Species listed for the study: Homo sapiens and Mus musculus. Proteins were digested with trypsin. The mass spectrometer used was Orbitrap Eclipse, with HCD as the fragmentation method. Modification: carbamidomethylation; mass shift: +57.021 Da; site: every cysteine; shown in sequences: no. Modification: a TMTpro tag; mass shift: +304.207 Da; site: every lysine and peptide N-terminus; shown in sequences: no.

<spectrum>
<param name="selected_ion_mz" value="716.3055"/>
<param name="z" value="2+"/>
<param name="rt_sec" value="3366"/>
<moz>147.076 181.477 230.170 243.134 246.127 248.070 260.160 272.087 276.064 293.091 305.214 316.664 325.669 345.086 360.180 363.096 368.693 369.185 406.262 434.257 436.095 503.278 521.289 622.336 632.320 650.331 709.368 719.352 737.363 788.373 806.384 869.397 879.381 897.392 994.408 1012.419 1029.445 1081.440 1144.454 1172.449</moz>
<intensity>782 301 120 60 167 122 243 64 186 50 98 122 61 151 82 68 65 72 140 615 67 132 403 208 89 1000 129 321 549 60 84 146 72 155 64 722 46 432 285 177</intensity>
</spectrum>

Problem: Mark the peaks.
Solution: 147.076 = y1, 260.160 = y2, 434.257 = b1, 521.289 = b2, 650.331 = b3, 737.363 = b4, 897.392 = b5, 1012.419 = b6, 1172.449 = b7, 243.134 = y2-NH3, 503.278 = b2-H2O, 632.320 = b3-H2O, 719.352 = b4-H2O, 879.381 = b5-H2O, 994.408 = b6-H2O, 406.262 = a1, 622.336 = a3, 709.368 = a4, 869.397 = a5, 1144.454 = a7, 248.070 = internal SC, 276.064 = internal CD, 345.086 = internal SCD-H2O, 363.096 = internal SCD, 436.095 = internal CDC, 305.214 = intact tag

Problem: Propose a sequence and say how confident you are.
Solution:
1. ESESCDCLQ: very high, 99%

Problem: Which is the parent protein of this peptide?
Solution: Tubulin beta-1 chain (TUBB1, Q9H4B7, Homo sapiens), residues 123 to 131; the same sequence is also encoded elsewhere (other genes: 3).